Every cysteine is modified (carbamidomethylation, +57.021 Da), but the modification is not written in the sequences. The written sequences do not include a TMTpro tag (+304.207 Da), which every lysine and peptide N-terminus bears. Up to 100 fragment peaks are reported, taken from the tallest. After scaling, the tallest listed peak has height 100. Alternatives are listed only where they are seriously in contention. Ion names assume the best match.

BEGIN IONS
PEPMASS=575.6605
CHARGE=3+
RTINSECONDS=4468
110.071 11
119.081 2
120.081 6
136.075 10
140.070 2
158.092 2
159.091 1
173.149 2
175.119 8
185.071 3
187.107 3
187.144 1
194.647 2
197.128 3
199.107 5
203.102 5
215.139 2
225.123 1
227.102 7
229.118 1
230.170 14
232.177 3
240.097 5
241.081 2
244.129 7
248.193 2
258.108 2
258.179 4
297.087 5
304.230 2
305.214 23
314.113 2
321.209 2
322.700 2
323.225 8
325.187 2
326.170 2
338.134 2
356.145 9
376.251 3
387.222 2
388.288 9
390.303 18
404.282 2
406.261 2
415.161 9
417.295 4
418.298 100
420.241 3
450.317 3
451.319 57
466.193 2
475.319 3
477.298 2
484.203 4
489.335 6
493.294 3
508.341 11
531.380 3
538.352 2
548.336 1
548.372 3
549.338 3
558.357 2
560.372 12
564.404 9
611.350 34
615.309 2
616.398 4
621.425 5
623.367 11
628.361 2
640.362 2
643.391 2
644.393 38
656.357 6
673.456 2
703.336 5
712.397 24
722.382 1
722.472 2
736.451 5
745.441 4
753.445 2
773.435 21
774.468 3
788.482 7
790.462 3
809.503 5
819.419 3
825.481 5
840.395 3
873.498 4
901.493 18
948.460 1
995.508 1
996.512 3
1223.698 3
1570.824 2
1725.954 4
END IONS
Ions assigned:
| m/z | ion |
|---|---|
| 451.319 | y1 |
| 508.341 | y2 |
| 623.367 | y3 |
| 418.298 | b1 |
| 489.335 | b2 |
| 560.372 | b3 |
| 673.456 | b4 |
| 788.482 | b5 |
| 390.303 | a1 |
| 305.214 | tag ion |
Peptide call: IAALDAENDGK
Probability: 0.99
Chemical formula: C62[13C]14H127N15[15N]4O25
Calculated monoisotopic mass: 1723.9602 Da
Bond coverage: 8 of 10
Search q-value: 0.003
Protein: Eukaryotic translation initiation factor 2-alpha kinase 3 (Eif2ak3, Q9Z2B5)
Protein's organism: Mus musculus
Neutral mass: 1723.960 Da

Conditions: The biological material was derived from Mus musculus. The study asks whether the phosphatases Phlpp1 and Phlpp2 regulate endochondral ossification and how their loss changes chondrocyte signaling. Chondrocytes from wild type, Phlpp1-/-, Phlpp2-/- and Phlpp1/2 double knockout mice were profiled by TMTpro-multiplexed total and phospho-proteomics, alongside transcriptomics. Conditions of this sample: material: chondrocytes; extract: total protein (unenriched); fraction: 01. For digestion, trypsin was used. Measured on Orbitrap Fusion Lumos.